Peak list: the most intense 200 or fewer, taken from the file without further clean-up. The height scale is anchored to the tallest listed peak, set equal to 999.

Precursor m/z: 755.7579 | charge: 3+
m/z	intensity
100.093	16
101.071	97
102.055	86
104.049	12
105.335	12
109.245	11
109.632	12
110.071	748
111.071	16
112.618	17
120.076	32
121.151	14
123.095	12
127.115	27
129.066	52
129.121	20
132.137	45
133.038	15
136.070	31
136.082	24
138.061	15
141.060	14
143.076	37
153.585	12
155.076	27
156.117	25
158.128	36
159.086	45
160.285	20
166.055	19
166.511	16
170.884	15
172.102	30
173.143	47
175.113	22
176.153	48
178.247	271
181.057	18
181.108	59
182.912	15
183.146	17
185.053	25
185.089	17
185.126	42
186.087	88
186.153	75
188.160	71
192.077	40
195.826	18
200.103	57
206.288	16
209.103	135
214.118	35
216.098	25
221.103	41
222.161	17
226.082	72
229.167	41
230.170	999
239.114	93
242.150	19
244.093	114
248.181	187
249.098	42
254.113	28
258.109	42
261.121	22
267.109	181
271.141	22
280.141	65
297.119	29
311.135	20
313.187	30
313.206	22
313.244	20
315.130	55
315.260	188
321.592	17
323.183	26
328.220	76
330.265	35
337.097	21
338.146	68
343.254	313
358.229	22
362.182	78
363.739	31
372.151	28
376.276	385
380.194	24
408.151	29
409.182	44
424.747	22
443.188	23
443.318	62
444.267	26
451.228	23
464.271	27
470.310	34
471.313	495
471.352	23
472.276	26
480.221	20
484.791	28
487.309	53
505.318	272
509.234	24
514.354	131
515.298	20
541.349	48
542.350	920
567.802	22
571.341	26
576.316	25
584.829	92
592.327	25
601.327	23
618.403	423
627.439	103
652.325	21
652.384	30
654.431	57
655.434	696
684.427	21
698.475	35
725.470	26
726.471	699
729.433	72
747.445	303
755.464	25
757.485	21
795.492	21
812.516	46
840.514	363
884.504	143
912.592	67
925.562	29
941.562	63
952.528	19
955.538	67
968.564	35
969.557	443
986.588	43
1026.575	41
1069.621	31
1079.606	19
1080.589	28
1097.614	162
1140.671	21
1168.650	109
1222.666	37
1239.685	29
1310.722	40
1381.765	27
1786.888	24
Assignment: (+229.16)-LQALANEQAAAAHELEK(+229.16)
Match probability: 99%
Alternative assignments: none
Mods: a TMT 6/10/11-plex tag on the N-terminus and a TMT 6/10/11-plex tag on K17
Precursor mass error: -0.5 ppm
Matched intensity: 78%
Bonds covered: 16 of 16
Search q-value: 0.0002
Source protein: Kinectin (KTN1, Q86UP2)
Residues: 654-670
Species: Homo sapiens
Precursor neutral mass: 2264.252 Da
Marked peaks: 101.071 Q immonium, 102.055 E immonium, 110.071 H immonium, 181.108 int AH-CO, 186.087 int AN, 200.103 int QA, 209.103 int AH, 214.118 int AAA, 216.098 int NE-CO, 226.082 int NE-H2O, 230.170 whole tag, 239.114 int HE-CO, 244.093 int NE, 249.098 int HE-H2O, 258.109 int EQ, 267.109 int HE, 271.141 int QAA, 280.141 int AAH, 297.119 int ANE-H2O, 313.187 int QAL, 315.130 int ANE, 315.260 a1, 338.146 int AHE, 343.254 b1, 362.182 int HEL-H2O, 372.151 int NEQ, 376.276 y1, 380.194 int HEL, 409.182 int AAHE, 443.188 int ANEQ, 443.318 a2, 451.228 int AHEL, 471.313 b2, 487.309 y2-H2O, 505.318 y2, 509.234 int HELE, 514.354 a3, 542.350 b3, 576.316 y9-NH3++, 584.829 y9++, 618.403 y3, 627.439 a4, 655.434 b4, 698.475 a5, 726.471 b5, 729.433 y4-H2O, 747.445 y4, 812.516 a6, 840.514 b6, 884.504 y5, 941.562 a7, 952.528 b7-NH3, 955.538 y6, 969.557 b7, 1026.575 y7, 1069.621 a8, 1079.606 b8-H2O, 1080.589 b8-NH3, 1097.614 b8, 1168.650 b9, 1222.666 b10-NH3, 1239.685 b10, 1310.722 b11, 1381.765 b12

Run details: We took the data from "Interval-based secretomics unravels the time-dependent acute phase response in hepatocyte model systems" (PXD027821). Sampled organism(s): Homo sapiens. The sample: material: secretome (cell culture supernatant). Proteolysis: trypsin. Which instrument? Q Exactive.